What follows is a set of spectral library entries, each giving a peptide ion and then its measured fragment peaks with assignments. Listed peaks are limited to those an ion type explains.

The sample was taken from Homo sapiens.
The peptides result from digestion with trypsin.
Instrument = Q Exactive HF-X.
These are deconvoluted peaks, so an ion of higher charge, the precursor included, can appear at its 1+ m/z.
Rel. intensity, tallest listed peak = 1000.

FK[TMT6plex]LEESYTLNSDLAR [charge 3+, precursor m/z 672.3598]
[1268.617]=72 y11
[1139.574]=173 y10
[1052.540]=124 y9
[963.538]=77 b6
[889.477]=383 y8
[876.508]=119 b5
[848.512]=48 a5
[788.428]=327 y7
[747.462]=152 b4
[719.469]=52 a4
[675.344]=469 y6
[658.318]=88 y6-NH3
[618.420]=193 b3
[600.395]=50 internal K[TMT6plex]LE
[590.425]=53 a3
[561.301]=155 y5
[505.335]=624 b2
[474.268]=50 y4
[471.351]=68 internal K[TMT6plex]L
[430.195]=39 internal LNSD
[359.241]=357 y3
[317.111]=64 internal NSD
[259.093]=73 internal EE
[246.157]=75 y2
[243.135]=143 internal LE
[241.083]=67 internal EE-H2O
[231.098]=49 internal EE-CO
[230.171]=1000 whole tag
[229.130]=55 y2-NH3
[228.135]=41 internal LN
[215.140]=140 internal TL
[202.082]=61 internal NS
[187.145]=132 internal TL-CO
[175.119]=415 y1
[158.093]=86 y1-NH3
[136.076]=651 Imm-Y
[120.081]=500 Imm-F
[102.055]=252 Imm-E
Posterior probability: 99%